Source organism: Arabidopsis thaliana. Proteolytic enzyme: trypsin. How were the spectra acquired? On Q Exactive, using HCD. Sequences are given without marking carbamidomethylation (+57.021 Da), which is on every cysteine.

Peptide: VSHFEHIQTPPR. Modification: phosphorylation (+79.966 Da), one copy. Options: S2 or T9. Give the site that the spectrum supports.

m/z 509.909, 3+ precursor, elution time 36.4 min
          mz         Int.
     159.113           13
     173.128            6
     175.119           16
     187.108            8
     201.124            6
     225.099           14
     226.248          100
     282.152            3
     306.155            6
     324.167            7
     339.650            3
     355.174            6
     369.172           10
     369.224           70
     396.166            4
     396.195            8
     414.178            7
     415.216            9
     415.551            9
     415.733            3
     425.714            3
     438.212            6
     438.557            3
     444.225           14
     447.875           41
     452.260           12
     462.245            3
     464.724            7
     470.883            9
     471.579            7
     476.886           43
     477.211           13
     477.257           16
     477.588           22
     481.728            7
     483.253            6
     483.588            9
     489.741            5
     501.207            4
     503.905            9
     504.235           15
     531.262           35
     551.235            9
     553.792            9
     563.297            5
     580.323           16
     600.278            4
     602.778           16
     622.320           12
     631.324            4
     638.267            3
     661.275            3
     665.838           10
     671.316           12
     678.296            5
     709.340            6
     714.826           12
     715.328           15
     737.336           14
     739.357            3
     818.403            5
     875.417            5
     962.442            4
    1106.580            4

Answer: T9 (VSHFEHIQT(+79.97)PPR). y9++ at 602.778, y10++ at 671.316 and b6 at 737.336 can be explained by T9 but not by S2.

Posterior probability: 0.99
Fragment assignments: 159.113 a2; 175.119 y1; 187.108 b2; 225.099 int. SH; 306.155 b3-H2O; 324.167 b3; 339.650 y5++; 369.172 b6++; 369.224 y3; 396.166 int. HFE-H2O; 396.195 y6++; 414.178 int. HFE; 415.733 y7-H3PO4++; 425.714 b7++; 447.875 y10+++; 452.260 y4-H3PO4; 464.724 y7++; 476.886 y11+++; 489.741 b8++; 501.207 int. SHFE; 503.905 p-H2O+++; 504.235 p-NH3+++; 531.262 b9-H3PO4++; 551.235 int. HFEH; 553.792 y9-H3PO4++; 580.323 y5-H3PO4; 600.278 b5; 602.778 y9++; 622.320 y10-H3PO4++; 661.275 y5-NH3; 665.838 y11-H3PO4++; 671.316 y10++; 678.296 y5; 709.340 a6; 714.826 y11++; 715.328 y11++ M+1; 737.336 b6; 1106.580 y9-H3PO4